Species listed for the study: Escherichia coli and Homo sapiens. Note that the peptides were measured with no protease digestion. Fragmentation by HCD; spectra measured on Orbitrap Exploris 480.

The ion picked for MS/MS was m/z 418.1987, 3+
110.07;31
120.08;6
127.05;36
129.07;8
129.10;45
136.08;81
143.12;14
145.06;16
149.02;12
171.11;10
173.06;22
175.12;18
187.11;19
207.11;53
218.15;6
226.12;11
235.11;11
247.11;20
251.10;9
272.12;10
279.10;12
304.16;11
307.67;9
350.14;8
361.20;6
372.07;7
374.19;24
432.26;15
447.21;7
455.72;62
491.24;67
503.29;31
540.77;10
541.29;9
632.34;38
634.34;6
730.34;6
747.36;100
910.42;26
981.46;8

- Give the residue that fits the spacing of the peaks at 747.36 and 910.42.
  The match is tyrosine (Y): gap 163.06, residue mass 163.06.

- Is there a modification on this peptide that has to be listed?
  No.

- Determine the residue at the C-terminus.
  R, that is, arginine.

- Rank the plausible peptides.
  1. GDVAYDEAKER [99%]

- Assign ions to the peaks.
  136.08 [immonium Y], 143.12 [internal VA-CO], 145.06 [a2], 171.11 [internal VA], 173.06 [b2], 175.12 [y1], 207.11 [internal AY-CO], 235.11 [internal AY], 251.10 [internal YD-CO], 272.12 [b3], 279.10 [internal YD], 304.16 [y2], 307.67 [y5-H2O(2+)], 350.14 [internal AYD], 374.19 [y6(2+)], 432.26 [y3], 447.21 [y7-NH3(2+)], 455.72 [y7(2+)], 491.24 [y8(2+)], 503.29 [y4], 540.77 [y9(2+)], 632.34 [y5], 730.34 [y6-NH3], 747.36 [y6], 910.42 [y7], 981.46 [y8]

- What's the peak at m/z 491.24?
  m/z 491.24 is identified as y8(2+), representing the last 8 residues (AYDEAKER), charge 2+.

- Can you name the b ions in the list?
  b2 and b3.